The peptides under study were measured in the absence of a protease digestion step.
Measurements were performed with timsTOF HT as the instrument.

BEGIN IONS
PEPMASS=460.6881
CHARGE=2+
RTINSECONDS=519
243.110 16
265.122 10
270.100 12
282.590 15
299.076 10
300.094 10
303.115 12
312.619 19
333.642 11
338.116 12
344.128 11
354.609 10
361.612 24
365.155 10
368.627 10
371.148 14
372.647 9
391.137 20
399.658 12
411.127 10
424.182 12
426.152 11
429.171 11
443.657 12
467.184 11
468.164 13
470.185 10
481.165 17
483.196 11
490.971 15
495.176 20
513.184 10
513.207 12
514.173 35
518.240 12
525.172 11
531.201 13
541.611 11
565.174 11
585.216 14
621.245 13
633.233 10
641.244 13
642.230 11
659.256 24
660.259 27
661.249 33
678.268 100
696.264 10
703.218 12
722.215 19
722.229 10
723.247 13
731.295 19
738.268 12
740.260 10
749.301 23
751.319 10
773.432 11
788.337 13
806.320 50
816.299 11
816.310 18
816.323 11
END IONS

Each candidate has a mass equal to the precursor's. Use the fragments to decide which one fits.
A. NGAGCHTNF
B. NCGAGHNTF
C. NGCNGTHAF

Option A, NGAGCHTNF. Count the b and y ions that match: 7 for A, 2 for B and 2 for C.

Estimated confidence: confident, 99%
Marked peaks: 243.110 (b3), 312.619 (b7-NH3(2+)), 518.240 (y4), 621.245 (y5), 641.244 (b7), 660.259 (y6-H2O), 661.249 (y6-NH3), 678.268 (y6), 731.295 (y7-H2O), 738.268 (b8-NH3), 749.301 (y7), 806.320 (y8)